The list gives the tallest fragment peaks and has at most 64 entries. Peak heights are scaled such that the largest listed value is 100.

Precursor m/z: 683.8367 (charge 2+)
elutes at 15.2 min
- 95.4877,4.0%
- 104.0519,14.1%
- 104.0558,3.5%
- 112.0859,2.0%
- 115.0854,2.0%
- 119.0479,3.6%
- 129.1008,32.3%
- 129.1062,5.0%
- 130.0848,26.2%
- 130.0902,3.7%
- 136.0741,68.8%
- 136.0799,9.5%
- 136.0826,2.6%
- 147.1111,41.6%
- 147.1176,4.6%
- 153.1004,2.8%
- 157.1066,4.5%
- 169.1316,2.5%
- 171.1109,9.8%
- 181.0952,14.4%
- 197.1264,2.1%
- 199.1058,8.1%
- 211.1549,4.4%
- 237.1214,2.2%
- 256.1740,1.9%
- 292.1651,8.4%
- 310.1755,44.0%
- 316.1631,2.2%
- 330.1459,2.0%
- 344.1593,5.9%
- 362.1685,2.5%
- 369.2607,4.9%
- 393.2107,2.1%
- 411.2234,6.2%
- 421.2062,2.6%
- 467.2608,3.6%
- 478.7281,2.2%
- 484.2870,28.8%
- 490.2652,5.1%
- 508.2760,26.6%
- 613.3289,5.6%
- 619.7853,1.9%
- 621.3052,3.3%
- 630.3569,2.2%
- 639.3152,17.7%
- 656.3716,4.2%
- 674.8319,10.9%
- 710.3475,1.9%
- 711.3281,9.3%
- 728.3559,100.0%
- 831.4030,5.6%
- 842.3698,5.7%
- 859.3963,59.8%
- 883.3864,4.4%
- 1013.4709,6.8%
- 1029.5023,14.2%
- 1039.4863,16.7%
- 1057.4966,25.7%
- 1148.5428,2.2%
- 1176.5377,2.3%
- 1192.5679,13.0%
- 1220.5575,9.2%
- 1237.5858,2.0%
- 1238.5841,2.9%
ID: RVLDEDMPTYK
ID confidence: 0.99
Modifications: none
Explained intensity: 89%
Bond coverage: 9 of 10
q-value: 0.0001
Observed mass: 1365.659 Da
Order not shown by the fragments: R1-V2
Annotated peaks: 147.11 y(1); 310.18 y(2); 411.22 y(3); 508.28 y(4); 639.32 y(5); 883.39 y(7); 256.17 b(2); 369.26 b(3); 484.29 b(4); 613.33 b(5); 728.36 b(6); 859.40 b(7); 478.73 b(8)^2; 1057.50 b(9); 1220.56 b(10); 129.10 y(1)-18; 130.08 y(1)-17; 292.17 y(2)-18; 393.21 y(3)-18; 490.27 y(4)-18; 621.31 y(5)-18; 467.26 b(4)-17; 710.35 b(6)-18; 711.33 b(6)-17; 842.37 b(7)-17; 1039.49 b(9)-18; 831.40 a(7); 1029.50 a(9); 1192.57 a(10); 674.83 parent-18^2; 171.11 int(PT-28); 181.10 int(PT-18); 199.11 int(PT); 330.15 int(MPT); 344.16 int(PTY-18); 362.17 int(PTY); 104.05 imm(M); 112.09 imm(R-17); 136.07 imm(Y)

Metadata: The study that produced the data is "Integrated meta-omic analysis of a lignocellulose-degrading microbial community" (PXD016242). Cleavage enzyme: trypsin. Run on Q Exactive, fragmented with HCD.